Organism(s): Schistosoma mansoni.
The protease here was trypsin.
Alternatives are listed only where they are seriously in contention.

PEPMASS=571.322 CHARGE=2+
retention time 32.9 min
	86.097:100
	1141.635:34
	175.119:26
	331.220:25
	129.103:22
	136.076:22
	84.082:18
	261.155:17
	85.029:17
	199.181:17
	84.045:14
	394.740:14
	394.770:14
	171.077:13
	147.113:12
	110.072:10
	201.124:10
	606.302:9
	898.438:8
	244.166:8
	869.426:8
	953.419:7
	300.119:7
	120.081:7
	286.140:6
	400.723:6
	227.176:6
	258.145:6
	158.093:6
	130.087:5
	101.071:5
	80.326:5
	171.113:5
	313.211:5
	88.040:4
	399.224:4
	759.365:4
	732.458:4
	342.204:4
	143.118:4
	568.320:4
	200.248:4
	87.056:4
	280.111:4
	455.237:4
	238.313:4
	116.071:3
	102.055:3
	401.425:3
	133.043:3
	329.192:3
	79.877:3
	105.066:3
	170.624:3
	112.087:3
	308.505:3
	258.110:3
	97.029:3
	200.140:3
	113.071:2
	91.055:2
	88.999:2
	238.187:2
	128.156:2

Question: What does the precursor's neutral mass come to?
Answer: The value is 1140.629 Da, the product of (m/z − 1.00728) and 2.

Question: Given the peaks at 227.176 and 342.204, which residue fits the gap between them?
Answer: The spacing of 115.028 matches aspartate (D), whose residue mass is 115.027.

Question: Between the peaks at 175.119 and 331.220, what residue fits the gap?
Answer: The spacing comes out at 156.101. That corresponds to arginine (R), residue mass 156.101.

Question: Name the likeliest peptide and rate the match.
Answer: ILDGISPDRR
Confidence in the match: 0.95

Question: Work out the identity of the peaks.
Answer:
ion	m/z
imm(L/I)	86.097
imm(D)	88.040
imm(R-NH3)	112.087
y(1)-NH3	158.093
y(1)	175.119
a(2)	199.181
b(2)	227.176
GIS internal	258.145
LDG internal	286.140
SPD internal	300.119
y(2)-H2O	313.211
y(2)	331.220
b(3)	342.204
b(4)	399.224
y(7)++	400.723
y(8)-NH3	898.438
parent	1141.635

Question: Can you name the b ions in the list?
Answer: b2, b3 and b4.